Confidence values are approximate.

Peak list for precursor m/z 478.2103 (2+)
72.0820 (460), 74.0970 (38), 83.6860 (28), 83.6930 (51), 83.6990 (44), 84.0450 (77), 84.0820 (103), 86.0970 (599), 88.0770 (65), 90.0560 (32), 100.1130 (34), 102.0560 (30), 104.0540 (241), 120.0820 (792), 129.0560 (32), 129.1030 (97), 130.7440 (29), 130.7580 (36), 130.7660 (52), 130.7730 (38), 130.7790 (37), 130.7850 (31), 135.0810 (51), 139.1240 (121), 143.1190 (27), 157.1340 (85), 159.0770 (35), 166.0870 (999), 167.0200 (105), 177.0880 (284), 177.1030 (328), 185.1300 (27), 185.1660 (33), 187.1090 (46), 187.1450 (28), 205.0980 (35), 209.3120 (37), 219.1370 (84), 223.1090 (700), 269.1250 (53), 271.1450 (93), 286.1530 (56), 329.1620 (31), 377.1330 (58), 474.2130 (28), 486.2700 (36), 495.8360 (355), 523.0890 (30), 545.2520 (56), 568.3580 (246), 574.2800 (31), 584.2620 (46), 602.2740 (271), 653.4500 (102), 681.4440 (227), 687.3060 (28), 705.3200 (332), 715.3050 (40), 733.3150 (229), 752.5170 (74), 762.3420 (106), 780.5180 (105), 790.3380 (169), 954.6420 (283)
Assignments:
m/z 166.0870: y_1
m/z 223.1090: y_2
m/z 286.1530: b_2
m/z 474.2130: b_4
m/z 545.2520: b_5
m/z 602.2740: b_6
m/z 733.3150: b_7
m/z 790.3380: b_8
m/z 205.0980: y_2-H2O
m/z 269.1250: b_2-NH3
m/z 584.2620: b_6-H2O
m/z 715.3050: b_7-H2O
m/z 102.0560: a_1
m/z 574.2800: a_6
m/z 705.3200: a_7
m/z 762.3420: a_8
m/z 84.0450: immonium E-H2O
m/z 104.0540: immonium M
m/z 120.0820: immonium F
Candidate: ERMGAGMGF
ID confidence: 0.99
PTMs: none
Molecular formula: C39H62N12O12S2
Precursor mass error: +0.9 ppm
Share of listed intensity explained: 47%
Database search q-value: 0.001
From protein: Heterogeneous nuclear ribonucleoprotein M (HNRNPM, P52272)
Species: Homo sapiens
Stretches of unproven order: E1-R2, M3-G4

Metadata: Taxonomy: Homo sapiens. The sample: material: leukemic blasts; clinical group: acute myeloid leukemia; extract: MHC class I peptides. These peptides were analyzed without prior protease digestion. These spectra were measured on Q Exactive HF.